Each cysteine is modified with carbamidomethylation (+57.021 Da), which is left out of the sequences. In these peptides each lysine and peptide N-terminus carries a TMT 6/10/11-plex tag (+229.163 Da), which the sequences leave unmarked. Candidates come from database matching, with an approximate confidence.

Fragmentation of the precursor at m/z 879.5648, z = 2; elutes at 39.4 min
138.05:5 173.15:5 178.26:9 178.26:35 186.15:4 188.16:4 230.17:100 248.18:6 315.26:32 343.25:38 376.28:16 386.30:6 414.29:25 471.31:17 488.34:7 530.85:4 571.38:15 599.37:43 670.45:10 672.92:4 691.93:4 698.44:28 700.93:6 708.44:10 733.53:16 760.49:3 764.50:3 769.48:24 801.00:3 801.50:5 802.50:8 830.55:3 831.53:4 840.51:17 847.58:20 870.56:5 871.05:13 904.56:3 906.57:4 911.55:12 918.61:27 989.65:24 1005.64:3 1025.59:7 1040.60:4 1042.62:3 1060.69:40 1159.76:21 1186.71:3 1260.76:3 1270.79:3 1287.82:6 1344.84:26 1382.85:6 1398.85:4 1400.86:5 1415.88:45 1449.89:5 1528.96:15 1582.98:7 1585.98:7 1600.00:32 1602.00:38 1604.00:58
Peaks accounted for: 376.28: y1 +K | 733.53: y2 +K | 847.58: y3 +N | 918.61: y4 +A | 989.65: y5 +A | 1060.69: y6 +A | 530.85: y6++ | 1159.76: y7 +V | 1287.82: y8 +Q | 1344.84: y9 +G | 672.92: y9++ | 1415.88: y10 +A | 708.44: y10++ | 343.25: b1 +I | 414.29: b2 +A | 471.31: b3 +G | 599.37: b4 +Q | 698.44: b5 +V | 769.48: b6 +A | 840.51: b7 +A | 911.55: b8 +A | 1025.59: b9 +N | 1382.85: b10 +K | 691.93: b10++ | 830.55: y3-NH3 | 1270.79: y8-NH3 | 1398.85: y10-NH3 | 315.26: a1 | 386.30: a2 | 571.38: a4 | 670.45: a5 | 870.56: parent-H2O++ | 871.05: parent-NH3++ | 230.17: tag ion
Call: IAGQVAAANKK
Estimated confidence: confident
Modifications: only the fixed ones
Elemental formula: C70[13C]12H143N18[15N]3O20
Theoretical neutral mass: 1757.1132 Da
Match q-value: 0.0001
Neutral mass: 1757.115 Da

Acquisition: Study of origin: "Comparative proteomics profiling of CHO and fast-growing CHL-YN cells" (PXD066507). The sample was sourced from Cricetulus griseus. The study compares the proteomes of antibody-producing Chinese hamster lung (CHL-YN) cells, antibody-producing CHO-K1 cells and Chinese hamster lung tissue. The aim is to find which features of the fast-growing CHL-YN host come from the tissue and which are unique to the cell line. Biological triplicates of each group were TMT10plex-labelled, pooled and fractionated into 24 fractions, so each run holds all groups. Experimental condition: tmt channels: CHO-K1-IgG cells, CHL-YN-IgG cells, lung tissue (triplicates); fraction: 24. Digestion enzyme: trypsin. Fragmentation by HCD; spectra measured on Orbitrap Fusion Lumos.